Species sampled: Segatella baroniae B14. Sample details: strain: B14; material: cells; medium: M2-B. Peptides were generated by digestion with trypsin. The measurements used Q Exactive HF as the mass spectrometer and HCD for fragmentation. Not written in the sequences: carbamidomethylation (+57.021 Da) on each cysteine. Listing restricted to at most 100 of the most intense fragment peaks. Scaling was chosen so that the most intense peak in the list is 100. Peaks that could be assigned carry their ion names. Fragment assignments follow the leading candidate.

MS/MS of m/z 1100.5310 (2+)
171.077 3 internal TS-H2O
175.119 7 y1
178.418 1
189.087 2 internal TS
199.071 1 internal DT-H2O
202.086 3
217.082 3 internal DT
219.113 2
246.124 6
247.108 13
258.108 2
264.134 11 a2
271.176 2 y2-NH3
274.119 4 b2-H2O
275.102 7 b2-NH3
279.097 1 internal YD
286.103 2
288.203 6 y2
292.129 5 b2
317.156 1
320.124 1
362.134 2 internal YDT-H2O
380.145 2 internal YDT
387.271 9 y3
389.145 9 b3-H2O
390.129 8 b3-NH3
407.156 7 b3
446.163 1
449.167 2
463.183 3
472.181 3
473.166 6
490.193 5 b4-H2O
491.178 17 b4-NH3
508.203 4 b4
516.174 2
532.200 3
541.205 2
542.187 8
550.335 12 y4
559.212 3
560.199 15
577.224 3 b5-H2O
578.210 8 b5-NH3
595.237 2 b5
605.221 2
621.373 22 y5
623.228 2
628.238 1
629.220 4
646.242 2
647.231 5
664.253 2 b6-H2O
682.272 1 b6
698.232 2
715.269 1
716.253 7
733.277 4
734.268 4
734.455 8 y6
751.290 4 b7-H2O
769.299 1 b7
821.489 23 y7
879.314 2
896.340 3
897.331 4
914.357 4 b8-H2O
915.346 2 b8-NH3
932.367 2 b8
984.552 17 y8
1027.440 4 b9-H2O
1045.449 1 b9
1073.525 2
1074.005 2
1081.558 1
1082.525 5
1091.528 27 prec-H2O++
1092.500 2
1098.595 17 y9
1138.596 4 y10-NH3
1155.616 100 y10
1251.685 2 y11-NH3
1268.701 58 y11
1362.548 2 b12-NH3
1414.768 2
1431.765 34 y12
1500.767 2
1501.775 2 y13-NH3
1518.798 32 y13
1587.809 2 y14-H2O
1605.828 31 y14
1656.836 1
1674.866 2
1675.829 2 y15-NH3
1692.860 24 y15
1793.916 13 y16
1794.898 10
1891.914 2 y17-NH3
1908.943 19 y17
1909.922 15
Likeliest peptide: QYDTSSSYLGNYSIAYVLR
Chance of being right: 99%
Alternatives: none
PTMs: none
Theoretical neutral mass: 2199.0484 Da
Mass error: -0.4 ppm
Matched intensity: 79%
Backbone bonds with an ion: 17 of 18
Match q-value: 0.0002
Protein match: Putative RagA protein (PBR_0001, D8DXH1)
Protein positions: 450-468
Taxon: Segatella baroniae
Observed mass: 2199.047 Da
Order taken from the database: Q1-Y2